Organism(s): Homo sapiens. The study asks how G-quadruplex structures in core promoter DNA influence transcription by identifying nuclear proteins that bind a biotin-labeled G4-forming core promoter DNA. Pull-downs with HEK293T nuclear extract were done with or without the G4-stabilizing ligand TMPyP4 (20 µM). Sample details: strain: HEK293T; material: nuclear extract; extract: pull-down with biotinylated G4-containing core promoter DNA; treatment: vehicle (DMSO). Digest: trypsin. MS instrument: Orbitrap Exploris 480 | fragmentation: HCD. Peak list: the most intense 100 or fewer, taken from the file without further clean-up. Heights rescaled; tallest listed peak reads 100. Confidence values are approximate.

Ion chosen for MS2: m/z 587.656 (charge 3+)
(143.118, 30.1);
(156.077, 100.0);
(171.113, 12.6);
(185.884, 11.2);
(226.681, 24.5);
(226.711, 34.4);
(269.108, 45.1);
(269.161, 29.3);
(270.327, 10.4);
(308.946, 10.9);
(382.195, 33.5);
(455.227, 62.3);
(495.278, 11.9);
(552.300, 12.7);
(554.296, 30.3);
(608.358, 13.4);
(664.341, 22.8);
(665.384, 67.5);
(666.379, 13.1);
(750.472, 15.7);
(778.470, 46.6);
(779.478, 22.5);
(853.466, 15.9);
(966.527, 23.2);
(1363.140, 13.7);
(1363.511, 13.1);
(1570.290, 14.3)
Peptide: MHILLGLMGLQVGELH [99%]
Modified residues: none
Cleavages seen: 11 of 15
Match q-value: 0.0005
Measured neutral mass: 1759.946 Da
Peptide ends: one end was not made by the enzyme
Order not fixed by the main ion series: M1-H2, M8-G9, L10-Q11, G13-E14
Ions assigned:
143.118 → internal-LG-CO
156.077 → y1
171.113 → internal-LG
269.108 → b2
269.161 → y2
382.195 → b3
455.227 → y4
495.278 → b4
554.296 → y5
608.358 → b5
664.341 → y6-H2O
665.384 → b6
750.472 → a7
778.470 → b7
779.478 → b7 isotope
966.527 → b9